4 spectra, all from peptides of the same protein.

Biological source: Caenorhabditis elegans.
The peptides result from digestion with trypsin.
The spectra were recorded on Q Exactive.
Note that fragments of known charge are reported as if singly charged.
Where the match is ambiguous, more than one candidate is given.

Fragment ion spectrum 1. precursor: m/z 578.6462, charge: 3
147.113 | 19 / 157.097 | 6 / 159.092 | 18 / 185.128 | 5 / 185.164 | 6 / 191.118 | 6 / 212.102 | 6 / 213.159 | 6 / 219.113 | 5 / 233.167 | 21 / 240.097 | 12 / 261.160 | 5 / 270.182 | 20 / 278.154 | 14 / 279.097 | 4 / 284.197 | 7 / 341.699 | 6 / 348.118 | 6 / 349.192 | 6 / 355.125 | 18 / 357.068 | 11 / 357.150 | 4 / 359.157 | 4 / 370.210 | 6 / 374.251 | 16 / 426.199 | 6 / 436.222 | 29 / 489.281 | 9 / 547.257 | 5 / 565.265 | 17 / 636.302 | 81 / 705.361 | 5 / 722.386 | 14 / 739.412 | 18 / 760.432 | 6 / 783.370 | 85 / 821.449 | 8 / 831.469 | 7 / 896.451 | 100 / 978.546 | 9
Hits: {"VGILANNGVLFAESAMK": "99%"}
Peak assignments: 896.451 y8, 783.370 y7, 636.302 y6, 436.222 y4, 233.167 LF-CO internal, 270.182 b3, 147.113 y1, 739.412 b8, 565.265 y5, 722.386 b8-NH3, 278.154 y2, 821.449 b9-NH3, 284.197 GIL internal, 185.164 VL-CO internal, 191.118 FA-CO internal, 157.097 b2, 213.159 VL internal, 349.192 y3, 261.160 LF internal, 219.113 FA internal, 185.128 LA internal, 547.257 y5-H2O, 359.157 AESA internal, 357.150 ANNG internal

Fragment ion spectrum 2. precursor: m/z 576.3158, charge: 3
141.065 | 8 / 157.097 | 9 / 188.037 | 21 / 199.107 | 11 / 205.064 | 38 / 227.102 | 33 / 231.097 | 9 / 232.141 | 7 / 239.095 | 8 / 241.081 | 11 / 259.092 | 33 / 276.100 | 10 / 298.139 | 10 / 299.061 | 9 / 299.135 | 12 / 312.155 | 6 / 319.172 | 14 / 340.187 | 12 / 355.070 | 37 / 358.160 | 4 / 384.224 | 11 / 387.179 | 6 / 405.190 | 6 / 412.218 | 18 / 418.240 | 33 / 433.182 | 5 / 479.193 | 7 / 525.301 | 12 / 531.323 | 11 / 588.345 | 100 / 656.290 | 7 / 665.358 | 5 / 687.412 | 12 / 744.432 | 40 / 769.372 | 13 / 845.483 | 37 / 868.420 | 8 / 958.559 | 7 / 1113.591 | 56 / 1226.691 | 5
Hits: {"EEVPSGGILTGVGIVSGR": "99%"}
Peak assignments: 588.345 y6, 744.432 y8, 845.483 y9, 418.240 y4, 259.092 b2, 412.218 PSGGI internal, 319.172 y3, 769.372 b8, 687.412 y7, 299.135 PSGG internal, 525.301 PSGGIL internal, 241.081 b2-H2O, 531.323 y5, 157.097 GV internal, 231.097 a2, 232.141 y2, 958.559 y10, 656.290 b7, 358.160 b3

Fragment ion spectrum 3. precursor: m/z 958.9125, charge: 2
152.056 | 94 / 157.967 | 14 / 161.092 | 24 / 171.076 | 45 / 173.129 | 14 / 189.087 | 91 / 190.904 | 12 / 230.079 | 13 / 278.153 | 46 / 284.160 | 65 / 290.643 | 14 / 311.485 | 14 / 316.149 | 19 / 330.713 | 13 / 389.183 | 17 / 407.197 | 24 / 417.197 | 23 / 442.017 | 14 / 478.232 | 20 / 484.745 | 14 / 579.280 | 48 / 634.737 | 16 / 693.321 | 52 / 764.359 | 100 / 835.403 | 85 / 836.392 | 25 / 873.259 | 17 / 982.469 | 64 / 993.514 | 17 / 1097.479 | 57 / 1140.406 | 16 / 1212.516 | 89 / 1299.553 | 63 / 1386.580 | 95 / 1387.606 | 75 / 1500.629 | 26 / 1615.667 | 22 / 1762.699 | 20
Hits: {"TSIDNSSDDFAANTAEMK": "99%"}
Peak assignments: 764.359 y7, 1386.580 y13, 189.087 b2, 1212.516 y11, 835.403 y8, 284.160 b3-H2O, 982.469 y9, 1299.553 y12, 1097.479 y10, 693.321 y6, 579.280 y5, 278.153 y2, 171.076 b2-H2O, 1500.629 y14, 161.092 a2, 407.197 y3, 417.197 b4, 1615.667 y15, 478.232 y4, 316.149 SID internal, 389.183 y3-H2O

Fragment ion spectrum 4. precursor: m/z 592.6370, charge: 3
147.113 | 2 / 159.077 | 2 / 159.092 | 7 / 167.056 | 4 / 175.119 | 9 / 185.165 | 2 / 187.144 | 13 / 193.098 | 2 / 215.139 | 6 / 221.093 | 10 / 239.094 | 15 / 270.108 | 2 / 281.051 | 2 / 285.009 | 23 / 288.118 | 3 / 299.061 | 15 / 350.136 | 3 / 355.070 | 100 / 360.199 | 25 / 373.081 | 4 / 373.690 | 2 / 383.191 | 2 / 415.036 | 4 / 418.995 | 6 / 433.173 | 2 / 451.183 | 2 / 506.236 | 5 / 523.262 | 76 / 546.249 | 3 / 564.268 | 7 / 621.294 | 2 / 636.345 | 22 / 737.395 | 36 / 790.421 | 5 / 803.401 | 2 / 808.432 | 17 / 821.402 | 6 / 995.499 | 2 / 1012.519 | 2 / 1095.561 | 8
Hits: {"YGETLVTGFATIYGQR": "99%"}
Peak assignments: 523.262 y4, 737.395 y6, 360.199 y3, 636.345 y5, 808.432 y7, 187.144 TL-CO internal, 221.093 b2, 175.119 y1, 1095.561 y10-H2O, 564.268 b5, 215.139 TL internal, 821.402 b8, 790.421 y7-H2O, 506.236 y4-NH3, 350.136 b3, 288.118 GET internal, 193.098 a2, 803.401 b8-H2O, 433.173 b4-H2O, 159.077 TG internal, 270.108 GET-H2O internal, 1012.519 y9, 995.499 y9-NH3, 451.183 b4

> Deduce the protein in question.
Probable methylcrotonoyl-CoA carboxylase beta chain, mitochondrial (mccc-2, P34385).

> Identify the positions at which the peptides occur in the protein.
TSIDNSSDDFAANTAEMK (78-95), EEVPSGGILTGVGIVSGR (157-174), YGETLVTGFATIYGQR (396-411), VGILANNGVLFAESAMK (412-428).

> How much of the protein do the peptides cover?
The sequence coverage is 69 of 608 residues, equal to 11%.